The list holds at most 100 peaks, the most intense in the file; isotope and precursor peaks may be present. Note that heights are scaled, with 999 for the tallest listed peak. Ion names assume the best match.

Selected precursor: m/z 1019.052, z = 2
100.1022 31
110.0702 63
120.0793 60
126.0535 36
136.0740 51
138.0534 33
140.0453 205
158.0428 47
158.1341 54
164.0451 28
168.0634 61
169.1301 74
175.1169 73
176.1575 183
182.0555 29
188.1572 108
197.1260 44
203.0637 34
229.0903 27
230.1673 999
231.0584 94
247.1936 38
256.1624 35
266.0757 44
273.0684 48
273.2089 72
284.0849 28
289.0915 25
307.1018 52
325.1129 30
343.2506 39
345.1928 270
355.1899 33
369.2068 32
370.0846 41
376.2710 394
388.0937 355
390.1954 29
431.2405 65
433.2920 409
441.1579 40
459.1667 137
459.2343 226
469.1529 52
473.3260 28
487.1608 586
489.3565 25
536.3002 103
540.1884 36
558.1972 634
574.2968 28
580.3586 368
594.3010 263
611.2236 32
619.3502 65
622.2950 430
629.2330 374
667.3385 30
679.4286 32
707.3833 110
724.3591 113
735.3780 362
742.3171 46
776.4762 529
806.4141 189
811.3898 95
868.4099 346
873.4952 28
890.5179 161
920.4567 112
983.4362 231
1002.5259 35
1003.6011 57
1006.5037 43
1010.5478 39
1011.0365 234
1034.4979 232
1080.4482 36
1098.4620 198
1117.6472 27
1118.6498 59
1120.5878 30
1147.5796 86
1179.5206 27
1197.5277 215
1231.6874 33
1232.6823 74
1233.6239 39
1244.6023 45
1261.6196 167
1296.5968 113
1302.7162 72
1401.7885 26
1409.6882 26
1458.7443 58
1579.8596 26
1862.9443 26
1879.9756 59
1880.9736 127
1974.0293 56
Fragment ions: 376.2710 y1 +K(tmt); 433.2920 y2 +G; 580.3586 y3 +F; 679.4286 y4 +V; 776.4762 y5 +P; 890.5179 y6 +N; 1003.6011 y7 +L; 1117.6472 y8 +N; 1231.6874 y9 +N; 1302.7162 y10 +A; 345.1928 b1 +(tmt)-D; 459.2343 b2 +N; 622.2950 b3 +Y; 735.3780 b4 +I; 806.4141 b5 +A; 920.4567 b6 +N; 1034.4979 b7 +N; 1147.5796 b8 +L; 1261.6196 b9 +N; 873.4952 y6-NH3; 1244.6023 b9-NH3; 431.2405 a2; 594.3010 a3; 707.3833 a4; 1006.5037 a7; 1233.6239 a9; 120.0793 imm. F; 136.0740 imm. Y; 230.1673 intact tag
Suggested sequence: (tmt)-DNYIANNLNPVFGK(tmt) (99%)
Modifications: a TMT 6/10/11-plex tag on the N-terminus and a TMT 6/10/11-plex tag on K14
Calculated mass: 2036.1097 Da
Share of listed intensity explained: 47%
Bond coverage: 13 of 13
From protein: C2 domain-containing protein (NEMVEDRAFT_v1g225466, A7TD10)
Residues: 94-107
Neutral mass: 2036.089 Da

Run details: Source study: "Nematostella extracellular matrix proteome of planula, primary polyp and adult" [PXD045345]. The sample under study is from Nematostella vectensis. Sample details: material: decellularized mesoglea (extracellular matrix). Proteolysis: trypsin. Instrument used: Q Exactive.